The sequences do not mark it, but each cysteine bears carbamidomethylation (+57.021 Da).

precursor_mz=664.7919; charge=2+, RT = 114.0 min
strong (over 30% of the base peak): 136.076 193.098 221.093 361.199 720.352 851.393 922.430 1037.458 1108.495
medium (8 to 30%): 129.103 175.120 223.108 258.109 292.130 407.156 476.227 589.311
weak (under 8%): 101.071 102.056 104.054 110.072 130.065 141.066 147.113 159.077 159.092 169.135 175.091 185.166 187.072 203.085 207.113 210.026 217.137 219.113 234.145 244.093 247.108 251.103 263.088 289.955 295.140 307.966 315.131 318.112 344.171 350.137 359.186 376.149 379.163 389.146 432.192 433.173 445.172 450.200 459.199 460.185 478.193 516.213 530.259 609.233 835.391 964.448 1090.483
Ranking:
  GYADAMMLDWR, 0.99
PTMs: none; Molecular formula: C58H85N15O17S2; Calculated monoisotopic mass: 1327.5689 Da; Explained intensity: 85%; Cleavages seen: 9 of 10; Observed mass: 1327.569 Da; Stretches of unproven order: G1-Y2
Peak labels:
| m/z | ion |
|---|---|
| 193.098 | a2 |
| 361.199 | y2 |
| 221.093 | b2 |
| 851.393 | y6 |
| 136.076 | imm Y |
| 1037.458 | y8 |
| 720.352 | y5 |
| 1108.495 | y9 |
| 922.430 | y7 |
| 589.311 | y4 |
| 175.120 | y1 |
| 292.130 | b3 |
| 476.227 | y3 |
| 258.109 | internal ADA |
| 407.156 | b4 |
| 104.054 | imm M |
| 187.072 | internal AD |
| 450.200 | a5 |
| 344.171 | y2-NH3 |
| 478.193 | b5 |
| 350.137 | internal YAD |
| 389.146 | b4-H2O |
| 159.077 | internal AD-CO |
| 203.085 | internal AM |
| 318.112 | internal DAM |
| 460.185 | b5-H2O |
| 379.163 | a4 |
| 175.091 | internal AM-CO |
| 1090.483 | y9-H2O |
| 263.088 | internal MM |
| 609.233 | b6 |
| 159.092 | imm W |
| 459.199 | y3-NH3 |

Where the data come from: The enzyme used for digestion was trypsin. The instrument was Q Exactive.